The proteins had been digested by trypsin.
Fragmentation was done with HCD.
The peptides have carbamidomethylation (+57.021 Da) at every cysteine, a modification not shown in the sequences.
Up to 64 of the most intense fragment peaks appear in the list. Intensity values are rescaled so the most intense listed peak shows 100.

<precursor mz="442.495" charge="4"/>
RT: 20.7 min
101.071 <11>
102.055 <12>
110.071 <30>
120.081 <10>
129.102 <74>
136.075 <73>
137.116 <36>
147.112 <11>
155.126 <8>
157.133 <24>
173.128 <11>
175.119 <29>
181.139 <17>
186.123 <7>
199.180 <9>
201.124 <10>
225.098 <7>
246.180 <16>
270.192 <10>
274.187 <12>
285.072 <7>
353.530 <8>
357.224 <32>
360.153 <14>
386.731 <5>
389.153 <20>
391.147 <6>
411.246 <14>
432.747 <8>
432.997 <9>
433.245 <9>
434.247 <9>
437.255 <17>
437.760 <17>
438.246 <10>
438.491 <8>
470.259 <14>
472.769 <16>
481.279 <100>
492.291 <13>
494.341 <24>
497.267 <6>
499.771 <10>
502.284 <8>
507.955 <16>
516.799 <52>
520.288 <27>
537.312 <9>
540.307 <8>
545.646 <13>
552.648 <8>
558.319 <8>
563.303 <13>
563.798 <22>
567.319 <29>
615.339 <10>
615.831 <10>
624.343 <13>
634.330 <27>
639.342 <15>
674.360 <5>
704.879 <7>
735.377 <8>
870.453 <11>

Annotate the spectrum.
ion	m/z
y1 +R	175.12
y7 2+	437.76
y8 2+ +S	481.28
y9 2+ +A	516.80
y10 2+ +T	567.32
y11 2+ +N	624.34
b2 +RL	270.19
b3 +S	357.22
b4 +Y	520.29
b5 +N	634.33
b6 +T	735.38
y8-NH3 2+	472.77
y10-H2O 2+	558.32
y11-H2O 2+	615.34
y11-NH3 2+	615.83
a4	492.29
LS-CO internal	173.13
LS internal	201.12
imm. Y	136.08

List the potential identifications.
RLSYNTASNKTRLSR (99%)

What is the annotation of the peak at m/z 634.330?
It is b5 at m/z 634.330: the first 5 residues (RLSYN), charge 1+.